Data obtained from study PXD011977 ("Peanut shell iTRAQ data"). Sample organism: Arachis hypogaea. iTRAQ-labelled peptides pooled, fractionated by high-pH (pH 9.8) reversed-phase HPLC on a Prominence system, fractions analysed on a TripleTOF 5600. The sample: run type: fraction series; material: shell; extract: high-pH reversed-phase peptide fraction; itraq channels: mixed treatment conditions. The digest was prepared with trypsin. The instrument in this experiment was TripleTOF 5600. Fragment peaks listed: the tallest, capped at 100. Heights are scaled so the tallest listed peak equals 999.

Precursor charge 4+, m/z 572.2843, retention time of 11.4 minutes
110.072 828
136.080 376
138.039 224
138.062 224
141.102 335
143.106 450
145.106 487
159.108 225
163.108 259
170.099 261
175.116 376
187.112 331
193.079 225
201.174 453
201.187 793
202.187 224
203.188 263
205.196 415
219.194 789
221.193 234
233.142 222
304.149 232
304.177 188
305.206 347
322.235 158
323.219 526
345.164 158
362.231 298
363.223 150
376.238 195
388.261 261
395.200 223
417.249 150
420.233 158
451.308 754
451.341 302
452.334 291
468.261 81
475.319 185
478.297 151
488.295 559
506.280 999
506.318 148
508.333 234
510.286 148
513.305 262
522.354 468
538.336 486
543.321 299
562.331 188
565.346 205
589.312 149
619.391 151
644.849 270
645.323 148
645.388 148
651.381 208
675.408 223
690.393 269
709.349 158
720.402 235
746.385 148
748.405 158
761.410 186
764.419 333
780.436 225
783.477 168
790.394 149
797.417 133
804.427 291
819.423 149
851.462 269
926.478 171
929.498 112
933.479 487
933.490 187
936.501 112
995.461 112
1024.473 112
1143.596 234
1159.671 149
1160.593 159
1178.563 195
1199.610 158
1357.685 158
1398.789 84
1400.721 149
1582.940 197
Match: [iTRAQ8plex]-THFNELNQM[Oxidation]AEEAK[iTRAQ8plex] [0.99]
Calculated mass: 2285.1572 Da
Precursor mass error: -21.4 ppm
Bond coverage: 8 of 13
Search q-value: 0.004
Neutral mass: 2285.108 Da
Residues the ladder does not order: T1-H2, L6-N7, Q8-M9, A13-K14
Peak annotations:
ion	m/z
H immonium	110.072
b5	933.479
y2	522.354
b2	543.321
b4	804.427
b3	690.393
y5	851.462
b7-NH3	1143.596
y4	780.436
b7	1160.593
b9-H2O(2+)	709.349
y11-NH3(2+)	790.394